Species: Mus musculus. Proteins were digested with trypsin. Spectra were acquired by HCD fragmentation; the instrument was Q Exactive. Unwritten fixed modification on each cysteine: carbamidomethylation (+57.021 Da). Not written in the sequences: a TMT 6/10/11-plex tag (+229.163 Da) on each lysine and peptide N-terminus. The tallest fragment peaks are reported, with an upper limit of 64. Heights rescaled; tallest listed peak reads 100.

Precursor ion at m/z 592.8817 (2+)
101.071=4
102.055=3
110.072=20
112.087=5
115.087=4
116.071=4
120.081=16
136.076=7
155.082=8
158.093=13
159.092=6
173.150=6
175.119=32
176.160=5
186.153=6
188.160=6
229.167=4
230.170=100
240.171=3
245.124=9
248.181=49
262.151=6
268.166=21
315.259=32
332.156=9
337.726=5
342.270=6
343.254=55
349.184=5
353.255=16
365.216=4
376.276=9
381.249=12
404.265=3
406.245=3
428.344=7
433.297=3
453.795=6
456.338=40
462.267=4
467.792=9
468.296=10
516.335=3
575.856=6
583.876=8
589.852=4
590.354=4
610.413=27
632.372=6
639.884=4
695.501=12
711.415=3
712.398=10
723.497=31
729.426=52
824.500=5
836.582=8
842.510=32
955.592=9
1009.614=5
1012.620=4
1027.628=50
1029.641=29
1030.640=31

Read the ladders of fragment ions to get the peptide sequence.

From precursor m/z 592.8817 and charge 2+, the neutral mass comes to 1183.749 Da.

The y series goes from the C-terminus, and its starting value is water plus a proton (19.018):
y1 175.119: +156.101 = R
y2 262.151: +87.032 = S
y3 349.184: +87.033 = S
y4 462.267: +113.083 = L/I
y6 632.372: +170.105 = a gap that fits A + V, or G + L/I (order open)
y7 729.426: +97.054 = P
y8 842.510: +113.084 = L/I
The last y ion falls 342.25 short of MH+, which corresponds to L/I with the terminal +229.16

b-ion ladder, read starting at the N-terminus, from a single proton (1.007):
b1 343.254: +342.247 = L/I with the terminal +229.16
b2 456.338: +113.084 = L/I
b4 610.413: +154.075 = a gap that fits G + P (order open)
b5 723.497: +113.084 = L/I
b6 836.582: +113.085 = L/I
MH+ minus water minus the last b ion: 330.16 = a stretch that the mass alone does not identify

From b 610.413, y 632.372 and the neutral mass: 57.02 = G

The matching sequence is ILPGLISSR, which has a calculated mass of 1183.749 Da. These steps cannot tell L from I.

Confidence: 99%
What each peak is:
  175.119 y1
  262.151 y2
  349.184 y3
  462.267 y4
  632.372 y6
  729.426 y7
  365.216 y7²⁺
  842.510 y8
  343.254 b1
  456.338 b2
  610.413 b4
  723.497 b5
  836.582 b6
  158.093 y1-NH3
  245.124 y2-NH3
  332.156 y3-NH3
  711.415 y7-H2O
  712.398 y7-NH3
  824.500 y8-H2O
  315.259 a1
  428.344 a2
  695.501 a5
  583.876 parent-H2O²⁺
  155.082 int. PG
  268.166 int. LPG
  381.249 int. LPGL
  112.087 immonium R-NH3
  230.170 whole tag